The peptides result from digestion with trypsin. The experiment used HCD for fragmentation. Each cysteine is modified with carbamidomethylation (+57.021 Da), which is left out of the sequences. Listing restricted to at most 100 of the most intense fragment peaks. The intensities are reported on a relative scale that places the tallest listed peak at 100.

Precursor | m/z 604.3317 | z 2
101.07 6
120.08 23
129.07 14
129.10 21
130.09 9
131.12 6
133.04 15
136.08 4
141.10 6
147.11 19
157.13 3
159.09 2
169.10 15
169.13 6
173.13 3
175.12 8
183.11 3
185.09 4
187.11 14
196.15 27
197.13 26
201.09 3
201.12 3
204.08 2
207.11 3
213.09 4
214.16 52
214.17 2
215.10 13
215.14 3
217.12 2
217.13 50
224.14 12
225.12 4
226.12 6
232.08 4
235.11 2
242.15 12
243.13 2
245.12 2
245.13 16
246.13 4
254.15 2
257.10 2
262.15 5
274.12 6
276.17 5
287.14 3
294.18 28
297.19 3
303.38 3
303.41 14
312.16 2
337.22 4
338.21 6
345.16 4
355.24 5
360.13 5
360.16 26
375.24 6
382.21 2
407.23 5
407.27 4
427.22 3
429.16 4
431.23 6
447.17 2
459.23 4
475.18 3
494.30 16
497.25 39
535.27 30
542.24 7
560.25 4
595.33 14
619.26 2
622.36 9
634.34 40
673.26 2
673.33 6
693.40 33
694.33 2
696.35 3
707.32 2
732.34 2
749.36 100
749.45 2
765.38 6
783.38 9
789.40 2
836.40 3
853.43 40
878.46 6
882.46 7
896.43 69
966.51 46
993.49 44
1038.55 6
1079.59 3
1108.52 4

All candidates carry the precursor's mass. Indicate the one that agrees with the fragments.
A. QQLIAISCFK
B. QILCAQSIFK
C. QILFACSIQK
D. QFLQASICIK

It's B: QILCAQSIFK. Match counts for b and y ions: 3 for A, 12 for B, 7 for C and 2 for D.

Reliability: 99%
Assignments:
m/z 147.11: y1 +K
m/z 294.18: y2 +F
m/z 407.27: y3 +I
m/z 494.30: y4 +S
m/z 622.36: y5 +Q
m/z 693.40: y6 +A
m/z 853.43: y7 +C
m/z 427.22: y7²⁺
m/z 966.51: y8 +L
m/z 1079.59: y9 +I
m/z 242.15: b2 +QI
m/z 355.24: b3 +L
m/z 129.10: y1-H2O
m/z 130.09: y1-NH3
m/z 276.17: y2-H2O
m/z 836.40: y7-NH3
m/z 224.14: b2-H2O
m/z 225.12: b2-NH3
m/z 337.22: b3-H2O
m/z 338.21: b3-NH3
m/z 696.35: b6-H2O
m/z 783.38: b7-H2O
m/z 101.07: a1
m/z 214.16: a2
m/z 595.33: precursor-H2O²⁺
m/z 287.14: AQS internal
m/z 345.16: LCA internal
m/z 360.13: CAQ internal
m/z 447.17: CAQS internal
m/z 120.08: immonium F
m/z 133.04: immonium C(cam)
Further peaks fit a co-eluting peptide: VDPFDVCLSR (2+), giving y1 175.12, b2 215.10, y2 262.15, b3 312.16, y3 375.24, b4 459.23, y4 535.27, y5 634.34, y6 749.36, y7 896.43, y8 993.49, y9 1108.52